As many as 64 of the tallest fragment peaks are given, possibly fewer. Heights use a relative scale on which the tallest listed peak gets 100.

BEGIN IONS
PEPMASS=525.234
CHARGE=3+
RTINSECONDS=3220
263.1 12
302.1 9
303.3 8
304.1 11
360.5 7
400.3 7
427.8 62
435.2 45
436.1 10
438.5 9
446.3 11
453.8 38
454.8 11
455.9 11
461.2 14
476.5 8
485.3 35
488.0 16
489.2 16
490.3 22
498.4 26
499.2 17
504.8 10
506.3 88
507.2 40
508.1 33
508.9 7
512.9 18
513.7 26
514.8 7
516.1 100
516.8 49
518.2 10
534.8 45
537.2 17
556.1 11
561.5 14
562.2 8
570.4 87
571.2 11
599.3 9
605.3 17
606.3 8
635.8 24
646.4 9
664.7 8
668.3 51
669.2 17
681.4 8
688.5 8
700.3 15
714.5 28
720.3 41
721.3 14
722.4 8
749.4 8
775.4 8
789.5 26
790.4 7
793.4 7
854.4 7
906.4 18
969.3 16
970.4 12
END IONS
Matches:
* HIGNDMWDVAMER - 0.99
Modifications: none; Formula: C66H100N20O21S2; Calculated monoisotopic mass: 1572.6813 Da; Bond coverage: 8 of 12; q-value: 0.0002
Labelled peaks:
- y2, 304.1
- y6(2+), 360.5
- b7(2+), 427.8
- y3, 435.2
- y3 iso1, 436.1
- y7(2+), 453.8
- b8(2+), 485.3
- y4-17, 489.2
- y4, 506.3
- y4 iso1, 507.2
- b9(2+), 534.8
- b5, 537.2
- b10(2+), 570.4
- y5, 605.3
- y5 iso1, 606.3
- b11(2+), 635.8
- b6, 668.3
- b6 iso1, 669.2
- b12(2+), 700.3
- y6, 720.3
- y6 iso1, 721.3
- b7, 854.4
- y7, 906.4
- b8, 969.3
- b8 iso1, 970.4

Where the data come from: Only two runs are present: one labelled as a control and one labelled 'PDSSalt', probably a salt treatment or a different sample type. Proteins were digested with trypsin. Fragmentation was carried out by CID. Fragment tolerance: 0.5 m/z.